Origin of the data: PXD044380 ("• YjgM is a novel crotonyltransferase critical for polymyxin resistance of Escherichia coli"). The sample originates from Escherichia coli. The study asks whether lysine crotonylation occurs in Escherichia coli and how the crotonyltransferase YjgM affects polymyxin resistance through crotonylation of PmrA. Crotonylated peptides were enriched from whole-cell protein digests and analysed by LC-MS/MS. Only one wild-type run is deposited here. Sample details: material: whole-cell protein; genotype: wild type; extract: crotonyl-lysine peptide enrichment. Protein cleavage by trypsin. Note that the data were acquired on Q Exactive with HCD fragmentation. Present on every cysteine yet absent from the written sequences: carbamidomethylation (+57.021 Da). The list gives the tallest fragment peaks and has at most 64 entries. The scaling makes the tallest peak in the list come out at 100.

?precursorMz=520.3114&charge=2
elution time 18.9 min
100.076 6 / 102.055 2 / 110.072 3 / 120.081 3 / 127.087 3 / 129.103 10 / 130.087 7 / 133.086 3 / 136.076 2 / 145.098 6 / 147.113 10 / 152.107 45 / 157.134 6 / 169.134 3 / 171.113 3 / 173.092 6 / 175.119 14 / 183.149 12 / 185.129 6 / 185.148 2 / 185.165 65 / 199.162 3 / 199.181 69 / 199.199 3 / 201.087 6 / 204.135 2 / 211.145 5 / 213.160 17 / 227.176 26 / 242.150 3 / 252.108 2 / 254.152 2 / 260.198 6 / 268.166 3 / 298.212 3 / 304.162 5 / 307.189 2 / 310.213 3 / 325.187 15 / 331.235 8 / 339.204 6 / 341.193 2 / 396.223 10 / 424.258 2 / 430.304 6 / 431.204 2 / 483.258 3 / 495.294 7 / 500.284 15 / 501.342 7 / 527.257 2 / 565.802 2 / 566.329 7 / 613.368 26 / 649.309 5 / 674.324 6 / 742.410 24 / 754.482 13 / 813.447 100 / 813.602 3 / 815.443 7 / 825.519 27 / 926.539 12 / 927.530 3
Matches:
1. LLAEIK(+68.03)ER (confidence 99%)
PTMs: crotonylation on K6
Formula: C47H82N12O14
Theoretical neutral mass: 1038.6073 Da
Mass error: +0.9 ppm
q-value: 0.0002
Species: Escherichia coli
What each peak is:
102.06 immonium E
157.13 LA-CO internal
173.09 AE-CO internal
175.12 y1+
185.13 LA internal
199.18 a2+
201.09 AE internal
227.18 b2+
298.21 b3+
304.16 y2+
307.19 y4++
310.21 IK(+68.03) internal
483.26 y3-NH3+
500.28 y3+
613.37 y4+
742.41 y5+
813.45 y6+
926.54 y7+